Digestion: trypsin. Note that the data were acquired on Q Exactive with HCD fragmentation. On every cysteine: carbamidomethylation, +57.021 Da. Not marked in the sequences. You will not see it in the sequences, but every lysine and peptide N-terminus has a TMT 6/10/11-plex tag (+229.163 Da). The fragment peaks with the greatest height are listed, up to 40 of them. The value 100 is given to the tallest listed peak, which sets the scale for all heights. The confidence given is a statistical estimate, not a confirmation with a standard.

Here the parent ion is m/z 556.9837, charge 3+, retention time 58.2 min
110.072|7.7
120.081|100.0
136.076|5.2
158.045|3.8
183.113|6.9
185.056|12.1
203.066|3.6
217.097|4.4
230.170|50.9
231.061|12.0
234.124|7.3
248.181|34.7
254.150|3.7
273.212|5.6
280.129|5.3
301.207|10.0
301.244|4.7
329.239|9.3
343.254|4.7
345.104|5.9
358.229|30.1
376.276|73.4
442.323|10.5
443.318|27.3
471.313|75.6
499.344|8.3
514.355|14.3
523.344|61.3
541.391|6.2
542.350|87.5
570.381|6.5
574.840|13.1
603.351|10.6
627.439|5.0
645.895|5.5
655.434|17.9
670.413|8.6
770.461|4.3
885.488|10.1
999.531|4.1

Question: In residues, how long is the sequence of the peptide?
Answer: 11 residues long.

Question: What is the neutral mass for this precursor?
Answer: With 1.00728 as the proton mass, (m/z − 1.00728) × 3 = 1667.929 Da.

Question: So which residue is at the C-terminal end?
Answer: Lysine, symbol K.

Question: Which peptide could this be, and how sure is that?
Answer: AGLALN(deam)DNFFK
ID confidence: 0.98
Alternative assignments: none

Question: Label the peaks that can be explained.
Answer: 376.276 is y(1)+ | 523.344 is y(2)+ | 670.413 is y(3)+ | 301.207 is b(1)+ | 358.229 is b(2)+ | 471.313 is b(3)+ | 542.350 is b(4)+ | 655.434 is b(5)+ | 770.461 is b(6)+ | 885.488 is b(7)+ | 999.531 is b(8)+ | 273.212 is a(1)+ | 443.318 is a(3)+ | 514.355 is a(4)+ | 627.439 is a(5)+ | 203.066 is int N(deam)D-CO | 231.061 is int N(deam)D | 345.104 is int N(deam)DN | 120.081 is F immonium | 230.170 is tag ion